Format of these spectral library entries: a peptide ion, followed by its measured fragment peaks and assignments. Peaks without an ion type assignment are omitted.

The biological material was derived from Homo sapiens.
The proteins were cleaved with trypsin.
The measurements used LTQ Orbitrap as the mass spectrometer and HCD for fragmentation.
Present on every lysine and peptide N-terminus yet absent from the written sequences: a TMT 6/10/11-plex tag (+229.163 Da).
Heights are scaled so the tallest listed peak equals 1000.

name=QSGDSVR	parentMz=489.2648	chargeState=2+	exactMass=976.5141
112.087/140 <imm R-NH3>
157.109/33 <y1-H2O>
158.092/303 <y1-NH3>
159.113/127 <internal SV-CO>
175.119/1000 <y1>
187.108/71 <internal SV>
230.170/355 <tag ion>
257.161/181 <y2-NH3>
260.089/44 <internal SGD>
274.188/73 <y2>
330.235/97 <a1>
344.192/47 <y3-NH3>
358.229/171 <b1>
361.220/532 <y3>
445.260/79 <b2>
480.260/32 <precursor-H2O 2+>
502.283/69 <b3>
533.270/44 <y5>
600.286/30 <b4-NH3>
603.274/32 <y6-NH3>
617.310/616 <b4>
620.300/136 <y6>
676.347/78 <a5>
686.331/96 <b5-H2O>
704.342/371 <b5>
ID confidence: firm

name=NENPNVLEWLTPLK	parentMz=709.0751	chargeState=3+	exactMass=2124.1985
159.092/932 <imm W>
212.103/245 <internal NP>
215.139/59 <internal LT>
230.170/249 <tag ion>
243.134/57 <internal LE>
293.710/105 <y3 2+>
344.213/87 <b1>
376.276/539 <y1>
445.262/45 <a2>
473.256/174 <b2>
489.361/248 <y2>
559.304/51 <a3>
586.413/1000 <y3>
587.299/697 <b3>
687.461/405 <y4>
770.399/63 <a5>
798.395/646 <b5>
800.546/90 <y5>
869.468/148 <a6>
880.438/39 <b6-NH3>
897.463/406 <b6>
1010.547/142 <b7>
1122.565/39 <b8-NH3>
1139.591/389 <b8>
ID confidence: firm

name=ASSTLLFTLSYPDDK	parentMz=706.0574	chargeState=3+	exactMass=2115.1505
120.081/826 <imm F>
136.076/395 <imm Y>
201.124/47 <internal LS>
213.088/64 <internal PD>
230.170/1000 <tag ion>
231.114/39 <internal FT-H2O>
249.125/51 <internal FT>
273.212/40 <a1>
301.208/51 <b1>
352.196/74 <y4 2+>
376.277/511 <y1>
491.303/166 <y2>
558.306/61 <b4-H2O>
576.319/218 <b4>
606.328/132 <y3>
661.410/77 <a5>
671.393/52 <b5-H2O>
689.404/493 <b5>
703.383/447 <y4>
802.490/485 <b6>
866.443/58 <y5>
949.555/98 <b7>
953.471/74 <y6>
1032.592/60 <b8-H2O>
ID confidence: firm

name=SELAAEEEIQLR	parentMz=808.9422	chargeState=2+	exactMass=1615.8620
112.087/45 <imm R-NH3>
158.093/145 <y1-NH3>
175.119/571 <y1>
201.087/50 <internal AE>
230.171/1000 <tag ion>
241.081/57 <internal EE-H2O>
242.150/69 <internal IQ>
259.093/93 <internal EE>
271.177/77 <y2-NH3>
288.203/105 <y2>
289.207/125 <a1>
317.203/197 <b1>
399.235/61 <y3-NH3>
416.262/57 <y3>
418.251/174 <a2>
446.245/372 <b2>
529.346/228 <y4>
531.334/96 <a3>
559.330/269 <b3>
630.367/322 <b4>
658.389/145 <y5>
701.403/262 <b5>
787.434/109 <y6>
799.931/50 <precursor-H2O 2+>
802.452/45 <a6>
830.449/282 <b6>
916.473/59 <y7>
959.486/206 <b7>
987.512/86 <y8>
1058.552/235 <y9>
1060.536/63 <a8>
1070.517/47 <b8-H2O>
1088.533/380 <b8>
1171.633/153 <y10>
1201.616/68 <b9>
1300.668/108 <y11>
ID confidence: firm

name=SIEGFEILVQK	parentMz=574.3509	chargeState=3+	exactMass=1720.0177
120.081/421 <imm F>
177.102/36 <internal GF-CO>
185.165/81 <internal LV-CO>
199.181/42 <internal IL-CO>
205.098/15 <internal GF>
213.160/18 <internal LV>
227.176/28 <internal IL>
228.134/16 <internal VQ>
230.170/288 <tag ion>
244.158/50 <y2-NH3 2+>
252.671/22 <y2 2+>
277.119/23 <internal FE>
289.207/20 <a1>
317.202/75 <b1>
376.276/507 <y1>
402.291/56 <a2>
430.286/104 <b2>
486.325/60 <y2-H2O>
487.308/188 <y2-NH3>
504.335/614 <y2>
531.334/23 <a3>
559.330/178 <b3>
598.338/21 <b4-H2O>
603.403/387 <y3>
616.350/466 <b4>
716.488/147 <y4>
735.424/193 <a5>
745.405/14 <b5-H2O>
763.419/370 <b5>
829.573/21 <y5>
864.468/201 <a6>
892.461/1000 <b6>
977.552/42 <a7>
1005.546/185 <b7>
1118.630/15 <b8>
ID confidence: good